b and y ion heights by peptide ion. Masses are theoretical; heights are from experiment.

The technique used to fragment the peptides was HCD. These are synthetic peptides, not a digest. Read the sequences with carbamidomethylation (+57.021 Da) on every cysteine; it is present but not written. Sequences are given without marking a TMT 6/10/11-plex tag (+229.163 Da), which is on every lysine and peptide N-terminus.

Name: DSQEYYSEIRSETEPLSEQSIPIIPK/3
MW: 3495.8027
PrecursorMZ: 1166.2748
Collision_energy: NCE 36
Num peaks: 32
345.197 12 b1
376.276 13 y1
432.229 3 b2
473.328 100 y2
560.288 4 b3
586.413 14 y3
689.330 9 b4
699.497 1 y4
750.862 3 b10^2
796.549 40 y5
852.394 6 b5
858.899 4 b12^2
909.423 3 b13^2
909.633 2 y6
973.944 18 b14^2
996.665 2 y7
1015.457 5 b6
1022.471 3 b15^2
1079.013 8 b16^2
1122.529 5 b17^2
1133.646 4 y18^2
1187.050 11 b18^2
1231.532 6 b8
1241.684 1 y20^2
1251.079 12 b19^2
1294.595 25 b20^2
1344.616 2 b9
1351.138 11 b21^2
1399.664 3 b22^2
1456.206 4 b23^2
1512.748 2 b24^2
1946.882 1 b14

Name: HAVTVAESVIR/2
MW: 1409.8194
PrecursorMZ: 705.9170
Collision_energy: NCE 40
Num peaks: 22
175.119 100 y1
288.203 9 y2
367.229 68 b1
369.229 14 b5^2
387.271 5 y3
404.748 16 b6^2
438.266 53 b2
469.269 11 b7^2
474.303 48 y4
512.785 4 b8^2
537.335 30 b3
603.346 3 y5
638.382 26 b4
674.383 7 y6
737.451 21 b5
773.452 10 y7
808.488 12 b6
874.499 25 y8
937.530 9 b7
973.568 19 y9
1024.562 7 b8
1044.605 47 y10

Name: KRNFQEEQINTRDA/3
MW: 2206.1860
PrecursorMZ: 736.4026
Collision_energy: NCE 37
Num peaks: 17
181.095 9 y3^2
205.082 9 y2
294.218 11 b1^2
361.183 9 y3
372.268 9 b2^2
429.290 11 b3^2
462.231 11 y4
587.428 14 b1
631.375 34 b6^2
689.358 16 y6
695.896 73 b7^2
759.925 100 b8^2
816.467 27 b9^2
817.416 36 y7
873.489 34 b10^2
924.012 20 b11^2
946.459 20 y8

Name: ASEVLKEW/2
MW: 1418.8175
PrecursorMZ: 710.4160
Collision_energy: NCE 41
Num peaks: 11
301.207 26 b1
388.239 20 b2
517.282 100 b3
543.850 15 b6^2
608.371 9 b7^2
616.350 74 b4
691.398 24 y3
729.434 39 b5
804.482 18 y4
903.550 9 y5
1119.625 8 y7

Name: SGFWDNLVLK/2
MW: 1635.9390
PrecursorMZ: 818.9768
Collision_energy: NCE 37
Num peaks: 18
317.202 32 b1
374.224 33 b2
376.276 95 y1
489.360 86 y2
521.292 55 b3
588.428 45 y3
701.512 17 y4
707.371 21 b4
815.555 53 y5
822.398 100 b5
930.582 23 y6
936.441 71 b6
1049.525 60 b7
1116.661 16 y7
1148.594 44 b8
1261.678 18 b9
1263.730 7 y8
1320.751 7 y9

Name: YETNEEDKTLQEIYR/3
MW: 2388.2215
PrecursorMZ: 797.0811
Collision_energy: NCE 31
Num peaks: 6
175.119 25 y1
640.382 100 y8^2
969.988 50 b12^2
1026.531 25 b13^2
1108.062 25 b14^2
1110.479 50 b7

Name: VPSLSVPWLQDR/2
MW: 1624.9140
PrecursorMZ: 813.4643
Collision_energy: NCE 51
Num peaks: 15
175.119 78 y1
290.146 9 y2
329.239 100 b1
418.204 6 y3
426.291 3 b2
513.323 16 b3
531.289 8 y4
626.407 11 b4
713.440 19 b5
717.368 3 y5
812.508 3 b6
814.421 12 y6
913.489 2 y7
1000.521 2 y8
1297.690 1 y11

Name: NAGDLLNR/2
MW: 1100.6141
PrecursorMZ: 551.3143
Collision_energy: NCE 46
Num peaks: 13
175.119 40 y1
289.162 6 y2
344.213 18 b1
402.246 5 y3
415.250 8 b2
472.272 8 b3
515.330 41 y4
587.299 100 b4
630.357 2 y5
687.378 3 y6
700.383 18 b5
758.416 4 y7
813.467 2 b6

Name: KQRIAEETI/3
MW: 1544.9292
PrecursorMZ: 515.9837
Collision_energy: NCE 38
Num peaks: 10
132.102 40 y1
233.150 27 y2
294.218 4 b1^2
358.247 2 b2^2
436.298 8 b3^2
492.840 2 b4^2
528.358 6 b5^2
592.879 38 b6^2
657.401 100 b7^2
707.925 33 b8^2

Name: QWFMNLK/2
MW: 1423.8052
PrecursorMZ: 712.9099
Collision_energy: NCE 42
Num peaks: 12
358.229 100 b1
376.276 45 y1
489.360 17 y2
544.308 29 b2
603.403 16 y3
691.377 21 b3
734.443 14 y4
822.417 9 b4
881.512 10 y5
936.460 12 b5
1049.544 3 b6
1067.591 8 y6

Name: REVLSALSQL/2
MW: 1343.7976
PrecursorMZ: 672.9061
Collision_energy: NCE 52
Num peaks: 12
132.102 58 y1
260.160 4 y2
386.271 72 b1
407.753 100 b5^2
443.271 27 b6^2
499.813 3 b7^2
515.314 40 b2
614.382 31 b3
727.466 26 b4
814.498 59 b5
885.536 27 b6
998.620 2 b7

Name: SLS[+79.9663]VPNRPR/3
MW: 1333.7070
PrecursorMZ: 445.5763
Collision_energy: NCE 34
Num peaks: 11
175.119 42 y1
214.640 12 y3^2
271.662 2 y4^2
272.172 52 y2
317.202 31 b1
320.188 100 y5^2
369.722 37 y6^2
428.273 5 y3
430.286 71 b2
542.316 43 y4
639.369 48 y5

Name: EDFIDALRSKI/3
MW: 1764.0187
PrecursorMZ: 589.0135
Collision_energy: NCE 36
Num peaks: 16
132.102 1 y1
359.213 4 b1
366.750 2 y4^2
423.292 1 y5^2
458.811 100 y6^2
474.240 18 b2
489.360 5 y2
516.324 1 y7^2
576.392 16 y3
595.324 6 b8^2
621.308 13 b3
646.400 19 y9^2
703.914 6 y10^2
734.392 4 b4
849.419 38 b5
920.456 6 b6

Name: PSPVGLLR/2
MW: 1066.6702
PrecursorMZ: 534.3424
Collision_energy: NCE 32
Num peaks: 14
175.119 100 y1
288.203 5 y2
327.223 1 b1
327.719 1 y6^2
401.287 2 y3
414.255 22 b2
458.309 4 y4
557.377 2 y5
610.376 15 b4
654.430 23 y6
667.398 47 b5
741.462 15 y7
780.482 86 b6
893.566 49 b7